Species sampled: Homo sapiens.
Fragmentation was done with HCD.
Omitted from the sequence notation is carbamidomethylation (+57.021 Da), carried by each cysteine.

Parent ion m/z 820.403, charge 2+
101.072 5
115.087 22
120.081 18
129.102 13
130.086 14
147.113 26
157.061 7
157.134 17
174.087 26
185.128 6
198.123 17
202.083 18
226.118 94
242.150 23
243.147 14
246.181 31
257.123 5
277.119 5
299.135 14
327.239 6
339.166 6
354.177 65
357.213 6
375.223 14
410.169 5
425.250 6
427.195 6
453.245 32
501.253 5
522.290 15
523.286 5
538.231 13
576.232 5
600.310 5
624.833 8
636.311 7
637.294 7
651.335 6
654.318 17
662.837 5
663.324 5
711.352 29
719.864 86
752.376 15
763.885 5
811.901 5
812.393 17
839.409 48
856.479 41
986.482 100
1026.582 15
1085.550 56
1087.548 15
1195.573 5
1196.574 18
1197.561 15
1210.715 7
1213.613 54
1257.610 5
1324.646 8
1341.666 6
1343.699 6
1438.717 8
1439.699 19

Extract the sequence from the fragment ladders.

Precursor m/z 820.403, charge 2+, neutral mass 1638.791 Da.

Take water plus a proton (19.018) as the start and read the y series from the C-terminus:
y1 147.113: +128.095 = K
y2 246.181: +99.068 = V
y3 375.223: +129.042 = E
y4 522.290: +147.067 = F
y5 651.335: +129.045 = E
y6 752.376: +101.041 = T
y7 839.409: +87.033 = S
y8 986.482: +147.073 = F
y9 1085.550: +99.068 = V
y10 1213.613: +128.063 = Q
y11 1341.666: +128.053 = Q
y12 1438.717: +97.051 = P
Delta (MH+ - last y): 201.08 = maybe N + S; order not shown

Starting from a proton (1.007), the b series reads from the N-terminus:
b2 202.083: +201.076 = maybe N + S; order not shown
b3 299.135: +97.052 = P
b4 427.195: +128.060 = Q
b6 654.318: +227.123 = maybe A + R, or L/I + N, or Q + V; order not shown

Reading, N- to C-terminus: [201.076]PQQVFSTEFEVK (unresolved stretches are given as masses).

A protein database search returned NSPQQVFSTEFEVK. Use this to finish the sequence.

201.076 Da is NS, whose residues add up to 201.075.
Calculated mass 1638.789 Da; observed 1638.791 Da.

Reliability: 99%
Marked peaks:
| m/z | ion |
|---|---|
| 101.072 | immonium Q |
| 120.081 | immonium F |
| 129.102 | y1-18 |
| 130.086 | y1-17 |
| 147.113 | y1 |
| 174.087 | a2 |
| 198.123 | internal-PQ-28 |
| 202.083 | b2 |
| 226.118 | internal-PQ |
| 246.181 | y2 |
| 257.123 | internal-QQ |
| 277.119 | internal-EF |
| 299.135 | b3 |
| 354.177 | internal-PQQ |
| 357.213 | y3-18 |
| 375.223 | y3 |
| 410.169 | b4-17 |
| 427.195 | b4 |
| 453.245 | internal-PQQV |
| 522.290 | y4 |
| 538.231 | b5-17 |
| 600.310 | internal-PQQVF |
| 636.311 | b6-18 |
| 637.294 | b6-17 |
| 651.335 | y5 |
| 654.318 | b6 |
| 711.352 | y12-17^2+ |
| 719.864 | y12^2+ |
| 752.376 | y6 |
| 839.409 | y7 |
| 986.482 | y8 |
| 1085.550 | y9 |
| 1196.574 | y10-17 |
| 1213.613 | y10 |
| 1324.646 | y11-17 |
| 1341.666 | y11 |
| 1438.717 | y12 |